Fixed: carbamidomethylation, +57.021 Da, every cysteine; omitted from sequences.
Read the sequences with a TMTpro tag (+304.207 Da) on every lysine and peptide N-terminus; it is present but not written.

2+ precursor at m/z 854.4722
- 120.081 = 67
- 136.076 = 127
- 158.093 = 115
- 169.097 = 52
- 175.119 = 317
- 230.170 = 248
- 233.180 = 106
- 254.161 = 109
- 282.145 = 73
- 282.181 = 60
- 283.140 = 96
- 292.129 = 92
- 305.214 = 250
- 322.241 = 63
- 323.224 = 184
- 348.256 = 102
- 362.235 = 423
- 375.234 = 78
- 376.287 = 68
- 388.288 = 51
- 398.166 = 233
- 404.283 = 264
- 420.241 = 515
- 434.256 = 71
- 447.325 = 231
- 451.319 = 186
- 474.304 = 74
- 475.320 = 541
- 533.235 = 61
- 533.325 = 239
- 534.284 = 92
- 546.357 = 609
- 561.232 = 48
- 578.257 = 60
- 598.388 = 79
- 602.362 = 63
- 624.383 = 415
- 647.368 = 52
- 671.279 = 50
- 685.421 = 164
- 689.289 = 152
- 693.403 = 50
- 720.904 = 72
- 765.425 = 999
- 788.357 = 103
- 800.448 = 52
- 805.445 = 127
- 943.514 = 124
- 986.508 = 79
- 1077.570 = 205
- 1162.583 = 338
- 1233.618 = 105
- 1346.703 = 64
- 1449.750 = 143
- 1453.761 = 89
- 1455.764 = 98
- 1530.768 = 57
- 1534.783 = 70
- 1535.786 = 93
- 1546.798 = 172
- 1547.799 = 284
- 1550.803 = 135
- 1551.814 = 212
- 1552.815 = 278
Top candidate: GLAPGQDYQVTVR (near certain)
Mods: only the fixed ones
Theoretical neutral mass: 1706.9276 Da
Precursor mass error: +1.3 ppm
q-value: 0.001
Residues the ladder does not order: P4-D7, T11-V12
Fragment assignments: imm(Y) at 136.076 | y1-NH3 at 158.093 | y1 at 175.119 | internal-LAP at 282.181 | internal-PGQ at 283.140 | whole tag at 305.214 | b1 at 362.235 | y3 at 375.234 | internal-PGQD at 398.166 | a2 at 447.325 | y4 at 474.304 | b2 at 475.320 | b3 at 546.357 | internal-PGQDY at 561.232 | y5 at 602.362 | internal-PGQDYQ at 689.289 | y6 at 765.425 | b7 at 943.514 | y10 at 1162.583 | y11 at 1233.618 | y12 at 1346.703

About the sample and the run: The biological source of the sample is Rattus norvegicus. The sample: material: whole brain. The enzyme used for digestion was trypsin. How were the spectra acquired? On Orbitrap Fusion, using HCD.